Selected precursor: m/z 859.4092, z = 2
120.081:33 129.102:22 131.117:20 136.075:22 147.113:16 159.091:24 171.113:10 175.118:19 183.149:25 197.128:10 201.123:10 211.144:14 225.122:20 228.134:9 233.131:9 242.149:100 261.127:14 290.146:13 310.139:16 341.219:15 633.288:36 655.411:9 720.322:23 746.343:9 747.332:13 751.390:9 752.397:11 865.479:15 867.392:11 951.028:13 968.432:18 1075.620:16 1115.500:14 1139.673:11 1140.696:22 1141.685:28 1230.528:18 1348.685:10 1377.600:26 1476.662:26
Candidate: IQVFDFTFSPEEMK
Confidence: almost certain, 99%
Molecular formula: C80H116N16O24S; Calculated mass: 1716.8069 Da; Precursor error: -1.8 ppm; Share of listed intensity explained: 53%; Cleavages seen: 9 of 13; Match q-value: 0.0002; Species: Bos taurus; Order not shown by the fragments: I1-Q2, P10-M13
Fragment annotation:
120.081 33 F immonium
129.102 22 y(1)-H2O
131.117 20 n/a
136.075 22 n/a
147.113 16 y(1)
159.091 24 n/a
171.113 10 n/a
175.118 19 n/a
183.149 25 n/a
197.128 10 n/a
201.123 10 n/a
211.144 14 n/a
225.122 20 b(2)-NH3
228.134 9 int(QV)
233.131 9 n/a
242.149 100 b(2)
261.127 14 y(2)-NH3
290.146 13 n/a
310.139 16 n/a
341.219 15 b(3)
633.288 36 y(5)
655.411 9 n/a
720.322 23 y(6)
746.343 9 n/a
747.332 13 n/a
751.390 9 n/a
752.397 11 n/a
865.479 15 n/a
867.392 11 y(7)
951.028 13 n/a
968.432 18 y(8)
1075.620 16 n/a
1115.500 14 y(9)
1139.673 11 n/a
1140.696 22 n/a
1141.685 28 n/a
1230.528 18 y(10)
1348.685 10 n/a
1377.600 26 y(11)
1476.662 26 y(12)

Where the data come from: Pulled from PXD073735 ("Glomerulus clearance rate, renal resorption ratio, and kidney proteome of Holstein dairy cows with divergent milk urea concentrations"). Sample: Bos taurus. Sample details: strain: German Holstein; material: kidney cortex and medulla; medium: total mixed ration, 15% crude protein. Proteolytic enzyme: trypsin. The experiment used Q Exactive HF as its mass spectrometer.